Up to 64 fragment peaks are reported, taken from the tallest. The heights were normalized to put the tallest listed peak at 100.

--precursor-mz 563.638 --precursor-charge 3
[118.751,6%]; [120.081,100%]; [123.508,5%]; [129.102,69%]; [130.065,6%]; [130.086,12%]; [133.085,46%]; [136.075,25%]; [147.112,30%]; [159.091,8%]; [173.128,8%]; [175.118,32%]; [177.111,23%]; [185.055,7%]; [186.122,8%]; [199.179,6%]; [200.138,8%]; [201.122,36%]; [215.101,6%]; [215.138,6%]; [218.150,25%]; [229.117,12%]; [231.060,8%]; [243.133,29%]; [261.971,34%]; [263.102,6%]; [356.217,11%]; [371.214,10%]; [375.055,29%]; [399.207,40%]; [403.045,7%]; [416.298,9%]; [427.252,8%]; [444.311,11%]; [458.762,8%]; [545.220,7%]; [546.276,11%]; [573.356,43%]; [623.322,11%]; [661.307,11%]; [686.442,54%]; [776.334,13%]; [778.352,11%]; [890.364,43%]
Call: RGNAFDDNLLELLAK (99%)
Matched intensity: 65%; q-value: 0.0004; Precursor neutral mass: 1687.892 Da; Order not fixed by the main ion series: R1-A4
What each peak is:
mz,ion
120.08,immonium F
129.10,y1-H2O
686.44,y6
573.36,y5
890.36,b8
399.21,b4
201.12,y2-NH3
147.11,y1
243.13,LE internal
218.15,y2
776.33,b7
130.09,y1-NH3
661.31,b6
546.28,b5
444.31,y4
356.22,LLE internal
371.21,a4
200.14,y2-H2O
427.25,ELLA internal
231.06,DD internal
263.10,FD internal
215.14,LE-CO internal

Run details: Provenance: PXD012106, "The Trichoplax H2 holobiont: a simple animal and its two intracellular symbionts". Organism of origin: Trichoplax sp. H2. Recorded for this sample: material: whole animals. The protease here was trypsin. The instrument in this experiment was Q Exactive; ions were fragmented by HCD.